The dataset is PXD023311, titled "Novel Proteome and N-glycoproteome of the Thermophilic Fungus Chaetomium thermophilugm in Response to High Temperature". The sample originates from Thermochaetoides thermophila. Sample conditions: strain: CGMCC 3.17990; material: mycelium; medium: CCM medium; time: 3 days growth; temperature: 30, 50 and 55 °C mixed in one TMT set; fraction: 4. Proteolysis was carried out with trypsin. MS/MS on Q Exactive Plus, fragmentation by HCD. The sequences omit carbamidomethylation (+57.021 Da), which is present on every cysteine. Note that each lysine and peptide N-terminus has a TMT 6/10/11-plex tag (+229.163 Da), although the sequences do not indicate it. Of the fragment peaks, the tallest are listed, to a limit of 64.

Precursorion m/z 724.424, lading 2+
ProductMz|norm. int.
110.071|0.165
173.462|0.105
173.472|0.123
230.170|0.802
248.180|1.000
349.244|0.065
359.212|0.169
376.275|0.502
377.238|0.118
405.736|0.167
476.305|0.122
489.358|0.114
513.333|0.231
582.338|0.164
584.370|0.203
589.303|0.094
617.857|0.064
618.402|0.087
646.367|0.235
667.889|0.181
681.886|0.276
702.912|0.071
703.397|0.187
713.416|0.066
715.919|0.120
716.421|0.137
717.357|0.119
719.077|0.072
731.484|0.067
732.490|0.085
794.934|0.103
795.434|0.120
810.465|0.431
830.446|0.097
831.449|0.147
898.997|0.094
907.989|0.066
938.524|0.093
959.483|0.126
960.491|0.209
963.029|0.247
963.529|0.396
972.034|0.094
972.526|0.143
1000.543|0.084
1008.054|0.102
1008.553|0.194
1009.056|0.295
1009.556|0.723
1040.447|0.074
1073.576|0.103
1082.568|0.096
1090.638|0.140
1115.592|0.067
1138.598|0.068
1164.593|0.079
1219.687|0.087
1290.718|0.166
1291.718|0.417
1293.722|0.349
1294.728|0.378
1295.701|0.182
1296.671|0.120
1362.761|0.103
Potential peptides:
1. ETEQLEIK, high
Modified residues: only the fixed ones; Explained intensity: 20%; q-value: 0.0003; Protein: Protein AF-9 homolog (CTHT_0024860, G0S5N1); Position in protein: 237-244; Protein's organism: Chaetomium thermophilum; Neutral mass: 1446.833 Da
Matched peaks: tag ion at 230.17 | b(1) at 359.21 | y(1) at 376.28 | y(2) at 489.36 | b(3) at 589.30 | y(3) at 618.40 | precursor-NH3++ at 715.92 | precursor-NH3++ isotope at 716.42 | b(4) at 717.36 | y(4) at 731.48 | b(5) at 830.45 | b(6) at 959.48